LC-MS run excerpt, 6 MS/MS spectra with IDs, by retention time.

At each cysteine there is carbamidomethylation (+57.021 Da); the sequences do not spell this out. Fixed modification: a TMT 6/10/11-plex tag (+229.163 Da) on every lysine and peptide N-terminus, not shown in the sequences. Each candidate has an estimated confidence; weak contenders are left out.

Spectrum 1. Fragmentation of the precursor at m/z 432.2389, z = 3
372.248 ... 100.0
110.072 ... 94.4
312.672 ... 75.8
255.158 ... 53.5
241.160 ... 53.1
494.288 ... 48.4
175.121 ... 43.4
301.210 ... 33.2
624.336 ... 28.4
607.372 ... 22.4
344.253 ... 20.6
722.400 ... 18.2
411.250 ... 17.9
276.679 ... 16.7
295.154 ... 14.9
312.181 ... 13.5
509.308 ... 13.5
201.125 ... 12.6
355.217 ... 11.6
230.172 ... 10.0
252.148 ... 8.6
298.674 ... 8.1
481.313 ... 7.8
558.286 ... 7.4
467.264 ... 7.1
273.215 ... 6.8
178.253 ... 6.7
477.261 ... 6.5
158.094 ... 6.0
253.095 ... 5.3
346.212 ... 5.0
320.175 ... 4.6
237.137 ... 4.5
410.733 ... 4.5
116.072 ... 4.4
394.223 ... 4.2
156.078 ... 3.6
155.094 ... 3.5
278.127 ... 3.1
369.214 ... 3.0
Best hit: AAHDIM(ox)VHR - almost certain, 99%
Protein: Transcriptional regulator, CdaR (Dhaf_2070, B8FRW9) | Location: 415-423 | Organism: Desulfitobacterium hafniense | Residues the ladder does not order: none
Ions assigned: 110.072 -> immonium H, 158.094 -> y1-NH3, 175.121 -> y1, 230.172 -> tag ion, 237.137 -> VH internal, 253.095 -> HD internal, 255.158 -> b3++, 273.215 -> a1, 295.154 -> y2-NH3, 301.210 -> b1, 312.181 -> y2, 312.672 -> b4++, 344.253 -> a2, 369.214 -> b5++, 372.248 -> b2, 394.223 -> y3-NH3, 411.250 -> y3, 481.313 -> a3, 494.288 -> y4-CH4SO, 509.308 -> b3, 558.286 -> y4, 607.372 -> y5-CH4SO, 624.336 -> b4, 722.400 -> y6-CH4SO

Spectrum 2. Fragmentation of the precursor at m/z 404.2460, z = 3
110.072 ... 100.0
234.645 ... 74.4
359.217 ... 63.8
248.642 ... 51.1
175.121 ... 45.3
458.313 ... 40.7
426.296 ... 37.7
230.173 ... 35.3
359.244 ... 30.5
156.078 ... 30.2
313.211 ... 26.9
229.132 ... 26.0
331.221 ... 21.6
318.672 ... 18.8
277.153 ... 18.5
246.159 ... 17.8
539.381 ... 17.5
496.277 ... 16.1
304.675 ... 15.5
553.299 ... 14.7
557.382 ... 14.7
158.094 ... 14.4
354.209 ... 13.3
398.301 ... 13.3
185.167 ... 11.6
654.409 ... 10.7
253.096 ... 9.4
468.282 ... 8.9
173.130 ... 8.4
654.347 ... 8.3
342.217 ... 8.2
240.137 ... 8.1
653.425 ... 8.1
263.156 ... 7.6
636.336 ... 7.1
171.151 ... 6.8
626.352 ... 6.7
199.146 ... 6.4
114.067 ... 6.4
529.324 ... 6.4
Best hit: EHGTVVIAR - almost certain, 99%
Protein: Bifunctional ligase/repressor BirA (birA, B8FZE4) | Location: 104-112 | Organism: Desulfitobacterium hafniense | Residues the ladder does not order: none
Ions assigned: 110.072 -> immonium H, 158.094 -> y1-NH3, 171.151 -> VV-CO internal, 175.121 -> y1, 199.146 -> VV internal, 229.132 -> y2-NH3, 230.173 -> tag ion, 246.159 -> y2, 248.642 -> b2++, 277.153 -> b3++, 318.672 -> b4-H2O++, 331.221 -> a1, 342.217 -> y3-NH3, 359.217 -> b1, 359.244 -> y3, 458.313 -> y4, 468.282 -> a2, 496.277 -> b2, 553.299 -> b3, 557.382 -> y5, 626.352 -> a4, 636.336 -> b4-H2O, 654.347 -> b4

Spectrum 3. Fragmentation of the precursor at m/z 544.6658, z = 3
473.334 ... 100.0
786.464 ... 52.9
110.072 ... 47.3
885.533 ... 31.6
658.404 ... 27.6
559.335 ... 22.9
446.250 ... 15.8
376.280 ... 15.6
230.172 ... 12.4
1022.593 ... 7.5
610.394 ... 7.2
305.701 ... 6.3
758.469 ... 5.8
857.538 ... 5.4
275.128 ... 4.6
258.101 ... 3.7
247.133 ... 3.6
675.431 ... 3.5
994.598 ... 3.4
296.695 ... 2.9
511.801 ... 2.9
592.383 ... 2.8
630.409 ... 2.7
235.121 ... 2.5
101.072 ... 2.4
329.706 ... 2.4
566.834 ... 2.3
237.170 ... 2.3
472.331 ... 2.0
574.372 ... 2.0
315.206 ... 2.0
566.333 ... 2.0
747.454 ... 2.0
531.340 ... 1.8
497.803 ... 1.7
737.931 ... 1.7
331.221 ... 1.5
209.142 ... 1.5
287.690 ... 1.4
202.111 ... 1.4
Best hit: TDLVQVHHPK - almost certain, 99%
Protein: ABC transporter related (Dhaf_3252, B8G1L8) | Location: 239-248 | Organism: Desulfitobacterium hafniense | Residues the ladder does not order: none
Ions assigned: 101.072 -> immonium Q, 110.072 -> immonium H, 230.172 -> tag ion, 235.121 -> HP internal, 237.170 -> y2++, 247.133 -> HH-CO internal, 275.128 -> HH internal, 305.701 -> y3++, 331.221 -> b1, 376.280 -> y1, 446.250 -> b2, 473.334 -> y2, 511.801 -> b7++, 531.340 -> a3, 559.335 -> b3, 592.383 -> y3-H2O, 610.394 -> y3, 630.409 -> a4, 658.404 -> b4, 747.454 -> y4, 758.469 -> a5, 786.464 -> b5, 857.538 -> a6, 885.533 -> b6, 994.598 -> a7, 1022.593 -> b7

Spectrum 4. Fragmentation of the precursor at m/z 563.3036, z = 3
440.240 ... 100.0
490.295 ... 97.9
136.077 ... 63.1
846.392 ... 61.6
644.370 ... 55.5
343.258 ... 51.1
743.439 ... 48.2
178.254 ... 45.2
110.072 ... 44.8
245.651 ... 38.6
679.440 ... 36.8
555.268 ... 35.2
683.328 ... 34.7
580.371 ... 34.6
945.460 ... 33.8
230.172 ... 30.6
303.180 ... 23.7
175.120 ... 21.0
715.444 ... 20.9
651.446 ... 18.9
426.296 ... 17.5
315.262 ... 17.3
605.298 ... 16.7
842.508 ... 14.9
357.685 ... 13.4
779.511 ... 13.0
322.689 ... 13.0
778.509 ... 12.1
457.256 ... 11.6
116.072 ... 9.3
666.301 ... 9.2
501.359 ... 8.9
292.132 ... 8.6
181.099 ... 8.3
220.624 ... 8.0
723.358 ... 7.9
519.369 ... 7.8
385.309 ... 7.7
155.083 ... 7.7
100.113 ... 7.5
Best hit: IM(ox)PGVVYQDHGAR - almost certain, 99%
Protein: Molybdopterin oxidoreductase (Dhaf_0581, B8FV01) | Location: 769-781 | Organism: Desulfitobacterium hafniense | Residues the ladder does not order: P3-G4, G11-A12
Ions assigned: 110.072 -> immonium H, 136.077 -> immonium Y, 155.083 -> PG internal, 175.120 -> y1, 220.624 -> y4++, 230.172 -> tag ion, 292.132 -> YQ internal, 303.180 -> y3, 315.262 -> a1, 343.258 -> b1, 426.296 -> b2-CH4SO, 440.240 -> y4, 490.295 -> b2, 555.268 -> y5, 580.371 -> b4-CH4SO, 644.370 -> b4, 666.301 -> y6-NH3, 679.440 -> b5-CH4SO, 683.328 -> y6, 715.444 -> a5, 743.439 -> b5, 778.509 -> b6-CH4SO, 842.508 -> b6, 846.392 -> y7, 945.460 -> y8

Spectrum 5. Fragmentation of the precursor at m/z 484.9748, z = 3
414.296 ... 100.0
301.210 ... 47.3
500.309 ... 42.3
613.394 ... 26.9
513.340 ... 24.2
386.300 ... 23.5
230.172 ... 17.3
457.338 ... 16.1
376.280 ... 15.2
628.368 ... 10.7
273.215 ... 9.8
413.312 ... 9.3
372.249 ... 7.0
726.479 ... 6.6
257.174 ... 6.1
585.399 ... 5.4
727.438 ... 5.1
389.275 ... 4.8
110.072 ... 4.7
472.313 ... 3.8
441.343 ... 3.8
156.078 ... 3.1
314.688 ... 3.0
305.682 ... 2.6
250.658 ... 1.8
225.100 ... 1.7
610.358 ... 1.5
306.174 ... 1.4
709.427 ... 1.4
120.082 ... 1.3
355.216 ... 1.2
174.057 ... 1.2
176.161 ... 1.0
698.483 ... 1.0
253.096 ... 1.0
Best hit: AAQIIVDHK - almost certain, 99%
Protein: Dinitrogenase iron-molybdenum cofactor biosynthesis protein (Dhaf_1982, B8FRA7) | Location: 54-62 | Organism: Desulfitobacterium hafniense | Residues the ladder does not order: none
Ions assigned: 110.072 -> immonium H, 225.100 -> DH-CO internal, 230.172 -> tag ion, 253.096 -> DH internal, 257.174 -> y2++, 273.215 -> a1, 301.210 -> b1, 305.682 -> y3-H2O++, 306.174 -> y3-NH3++, 314.688 -> y3++, 355.216 -> y4-H2O++, 372.249 -> b2, 376.280 -> y1, 472.313 -> a3, 500.309 -> b3, 513.340 -> y2, 585.399 -> a4, 610.358 -> y3-H2O, 613.394 -> b4, 628.368 -> y3, 698.483 -> a5, 709.427 -> y4-H2O, 726.479 -> b5, 727.438 -> y4

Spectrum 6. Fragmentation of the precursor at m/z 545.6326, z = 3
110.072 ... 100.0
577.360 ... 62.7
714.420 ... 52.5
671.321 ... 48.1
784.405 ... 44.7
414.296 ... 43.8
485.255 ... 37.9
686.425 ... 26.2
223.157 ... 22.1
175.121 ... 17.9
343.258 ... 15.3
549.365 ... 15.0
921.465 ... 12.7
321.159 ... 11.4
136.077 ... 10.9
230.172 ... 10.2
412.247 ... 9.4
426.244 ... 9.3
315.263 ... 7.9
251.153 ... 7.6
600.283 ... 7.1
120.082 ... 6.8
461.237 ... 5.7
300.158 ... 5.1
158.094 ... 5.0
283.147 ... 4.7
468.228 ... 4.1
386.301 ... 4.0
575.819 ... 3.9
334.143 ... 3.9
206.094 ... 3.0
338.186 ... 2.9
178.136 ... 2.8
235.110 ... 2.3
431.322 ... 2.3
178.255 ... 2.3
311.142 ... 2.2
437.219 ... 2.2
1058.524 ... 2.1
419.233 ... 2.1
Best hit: IAYHHIADFYR - almost certain, 99%
Protein: RNA polymerase, sigma-24 subunit, ECF subfamily (Dhaf_2838, B8FXE3) | Location: 61-71 | Organism: Desulfitobacterium hafniense | Residues the ladder does not order: none
Ions assigned: 110.072 -> immonium H, 120.082 -> immonium F, 136.077 -> immonium Y, 158.094 -> y1-NH3, 175.121 -> y1, 223.157 -> HI-CO internal, 230.172 -> tag ion, 235.110 -> AY internal, 251.153 -> HI internal, 283.147 -> FY-CO internal, 300.158 -> IAD internal, 311.142 -> FY internal, 315.263 -> a1, 321.159 -> y2-NH3, 334.143 -> ADF internal, 338.186 -> y2, 343.258 -> b1, 386.301 -> a2, 414.296 -> b2, 426.244 -> b5++, 437.219 -> HIAD internal, 461.237 -> y7++, 468.228 -> y3-NH3, 485.255 -> y3, 549.365 -> a3, 575.819 -> b8++, 577.360 -> b3, 600.283 -> y4, 671.321 -> y5, 686.425 -> a4, 714.420 -> b4, 784.405 -> y6, 921.465 -> y7, 1058.524 -> y8

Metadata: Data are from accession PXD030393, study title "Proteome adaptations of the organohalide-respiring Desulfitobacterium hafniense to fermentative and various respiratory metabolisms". Taxon: Desulfitobacterium hafniense DCB-2. Experimental condition: strain: DCB-2; material: cells; extract: OFF-Gel peptide fraction; fraction: 10. The digesting enzyme was trypsin. The spectra come from Orbitrap Fusion Lumos, and fragmentation was by HCD.